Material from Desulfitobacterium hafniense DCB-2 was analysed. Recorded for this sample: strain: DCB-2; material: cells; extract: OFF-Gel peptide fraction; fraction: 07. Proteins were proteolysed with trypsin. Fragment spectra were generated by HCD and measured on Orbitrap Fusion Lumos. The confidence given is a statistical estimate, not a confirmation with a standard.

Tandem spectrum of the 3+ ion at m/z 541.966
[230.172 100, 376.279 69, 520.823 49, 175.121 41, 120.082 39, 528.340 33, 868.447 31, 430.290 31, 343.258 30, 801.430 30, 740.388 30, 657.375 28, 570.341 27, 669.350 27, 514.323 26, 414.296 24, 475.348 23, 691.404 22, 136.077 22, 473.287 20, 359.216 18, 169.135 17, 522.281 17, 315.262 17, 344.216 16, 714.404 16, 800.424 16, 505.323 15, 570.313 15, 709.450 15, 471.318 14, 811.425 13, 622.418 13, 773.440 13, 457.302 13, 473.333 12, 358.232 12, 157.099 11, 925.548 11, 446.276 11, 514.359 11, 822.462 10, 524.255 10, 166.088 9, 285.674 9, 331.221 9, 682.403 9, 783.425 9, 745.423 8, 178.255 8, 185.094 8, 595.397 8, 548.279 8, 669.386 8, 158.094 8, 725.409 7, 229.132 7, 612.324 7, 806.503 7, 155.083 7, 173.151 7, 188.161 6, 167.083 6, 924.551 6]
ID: [+229.1629]-EYFAAGVSPGVAAR - 99%
Mods: a TMT 6/10/11-plex tag on the N-terminus
Calculated monoisotopic mass: 1622.8619 Da
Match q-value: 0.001
Taxon: Desulfitobacterium hafniense
Residues whose order the peaks leave open: G10-A13
Peak assignments:
[230.172 100 = tag ion, 376.279 69 = unassigned, 520.823 49 = unassigned, 175.121 41 = y1, 120.082 39 = imm(F), 528.340 33 = unassigned, 868.447 31 = b6, 430.290 31 = unassigned, 343.258 30 = unassigned, 801.430 30 = unassigned, 740.388 30 = b4, 657.375 28 = y7, 570.341 27 = y6, 669.350 27 = b3, 514.323 26 = unassigned, 414.296 24 = unassigned, 475.348 23 = unassigned, 691.404 22 = unassigned, 136.077 22 = imm(Y), 473.287 20 = y5, 359.216 18 = b1, 169.135 17 = unassigned, 522.281 17 = b2, 315.262 17 = unassigned, 344.216 16 = unassigned, 714.404 16 = unassigned, 800.424 16 = unassigned, 505.323 15 = unassigned, 570.313 15 = unassigned, 709.450 15 = unassigned, 471.318 14 = unassigned, 811.425 13 = b5, 622.418 13 = unassigned, 773.440 13 = unassigned, 457.302 13 = unassigned, 473.333 12 = unassigned, 358.232 12 = unassigned, 157.099 11 = unassigned, 925.548 11 = unassigned, 446.276 11 = unassigned, 514.359 11 = unassigned, 822.462 10 = unassigned, 524.255 10 = unassigned, 166.088 9 = unassigned, 285.674 9 = y6²⁺, 331.221 9 = a1, 682.403 9 = unassigned, 783.425 9 = unassigned, 745.423 8 = unassigned, 178.255 8 = unassigned, 185.094 8 = unassigned, 595.397 8 = unassigned, 548.279 8 = unassigned, 669.386 8 = unassigned, 158.094 8 = y1-NH3, 725.409 7 = unassigned, 229.132 7 = y2-NH3, 612.324 7 = unassigned, 806.503 7 = unassigned, 155.083 7 = unassigned, 173.151 7 = unassigned, 188.161 6 = unassigned, 167.083 6 = unassigned, 924.551 6 = unassigned]